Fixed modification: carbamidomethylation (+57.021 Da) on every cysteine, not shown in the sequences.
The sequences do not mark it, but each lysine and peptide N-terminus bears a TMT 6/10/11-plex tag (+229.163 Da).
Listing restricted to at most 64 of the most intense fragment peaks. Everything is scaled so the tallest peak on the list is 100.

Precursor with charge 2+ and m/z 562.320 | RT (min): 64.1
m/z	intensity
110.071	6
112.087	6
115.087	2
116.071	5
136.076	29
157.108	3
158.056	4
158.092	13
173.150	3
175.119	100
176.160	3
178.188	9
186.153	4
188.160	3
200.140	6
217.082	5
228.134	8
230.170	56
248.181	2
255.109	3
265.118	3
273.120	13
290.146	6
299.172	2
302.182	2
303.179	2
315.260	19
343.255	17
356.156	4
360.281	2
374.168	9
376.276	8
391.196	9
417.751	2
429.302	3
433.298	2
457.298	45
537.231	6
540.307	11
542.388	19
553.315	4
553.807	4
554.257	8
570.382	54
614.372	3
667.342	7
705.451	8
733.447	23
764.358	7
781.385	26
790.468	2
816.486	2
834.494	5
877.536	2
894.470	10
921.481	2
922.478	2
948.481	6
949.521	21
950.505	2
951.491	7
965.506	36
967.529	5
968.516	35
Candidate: INLYTDR [0.99]
Formula: C47[13C]4H83N12[15N]O15
Share of listed intensity explained: 74%
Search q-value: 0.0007
Source protein: RNA-binding protein FUS (FUS, P35637)
Location: 322-328
Taxon: Homo sapiens
Cleavage: one end was not made by the enzyme
Residues the ladder does not order: none
Marked peaks: y1+ (175.119); whole tag (230.170); b3+ (570.382); b2+ (457.298); Imm-Y (136.076); y6+ (781.385); b4+ (733.447); b6+ (949.521); a1+ (315.260); a3+ (542.388); b1+ (343.255); y1-NH3+ (158.092); y2-NH3+ (273.120); y3-NH3+ (374.168); y3+ (391.196); int(NL) (228.134); y4+ (554.257); a4+ (705.451); y6-NH3+ (764.358); y5+ (667.342); Imm-R-NH3 (112.087); y2+ (290.146); int(NL-CO) (200.140); y4-NH3+ (537.231); b5+ (834.494); int(TD) (217.082); p-H2O++ (553.315); p-NH3++ (553.807); a2+ (429.302); int(YT) (265.118); y1-H2O+ (157.108); b5-H2O+ (816.486)

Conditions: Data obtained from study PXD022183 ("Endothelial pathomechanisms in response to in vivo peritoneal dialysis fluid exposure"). The biological material was derived from Homo sapiens. Peptides were generated by digestion with trypsin. MS2 spectra: HCD, acquired on Q Exactive.